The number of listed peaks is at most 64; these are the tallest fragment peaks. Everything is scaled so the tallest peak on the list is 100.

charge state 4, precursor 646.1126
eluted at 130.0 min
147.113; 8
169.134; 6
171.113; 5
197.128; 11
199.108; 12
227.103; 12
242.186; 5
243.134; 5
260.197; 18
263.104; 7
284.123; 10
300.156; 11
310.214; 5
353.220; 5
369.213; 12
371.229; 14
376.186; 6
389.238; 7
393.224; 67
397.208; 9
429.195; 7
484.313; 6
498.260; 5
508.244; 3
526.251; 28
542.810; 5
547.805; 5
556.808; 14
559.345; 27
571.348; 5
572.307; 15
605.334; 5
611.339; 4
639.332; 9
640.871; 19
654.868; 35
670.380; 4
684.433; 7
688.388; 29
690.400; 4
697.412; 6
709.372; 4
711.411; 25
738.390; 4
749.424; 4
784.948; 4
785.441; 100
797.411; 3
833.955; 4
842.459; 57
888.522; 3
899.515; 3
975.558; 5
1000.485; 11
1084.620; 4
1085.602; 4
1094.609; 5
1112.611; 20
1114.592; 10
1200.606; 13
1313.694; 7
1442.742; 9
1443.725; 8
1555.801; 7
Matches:
#1 KLELSLGFSHPVIFDIPEGIEIK [99%]
Molecular formula: C122H193N27O34
Calculated mass: 2580.4203 Da
Share of listed intensity explained: 80%
Protein's organism: Bdellovibrio bacteriovorus
Residues the ladder does not order: K1-L2, G7-F8, G19-I20
Matched peaks: 147.113 (y1 +K), 260.197 (y2 +I), 389.238 (y3 +E), 559.345 (y5 +GI), 688.388 (y6 +E), 785.441 (y7 +P), 393.224 (y7++), 242.186 (b2 +KL), 371.229 (b3 +E), 484.313 (b4 +L), 571.348 (b5 +S), 684.433 (b6 +L), 888.522 (b8 +GF), 975.558 (b9 +S), 1112.611 (b10 +H), 556.808 (b10++), 605.334 (b11++ +P), 654.868 (b12++ +V), 711.411 (b13++ +I), 784.948 (b14++ +F), 842.459 (b15++ +D), 670.380 (y6-H2O), 572.307 (y10-NH3++), 353.220 (b3-H2O), 1094.609 (b10-H2O), 547.805 (b10-H2O++), 1084.620 (a10), 169.134 (internal PV-CO), 171.113 (internal LG), 197.128 (internal PV), 199.108 (internal PE-CO), 227.103 (internal PE), 243.134 (internal LE), 263.104 (internal FD), 284.123 (internal PEG), 300.156 (internal EGI), 310.214 (internal PVI), 376.186 (internal IFD), 397.208 (internal IPEG), 526.251 (internal PEGIE), 639.332 (internal PEGIEI)

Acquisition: The sample: organism: Bdellovibrio bacteriovorus; material: cells; extract: whole cell extract; method: Q Exactive, HCD, 120 min gradient. Cleaved with trypsin. Fragmentation was carried out by HCD.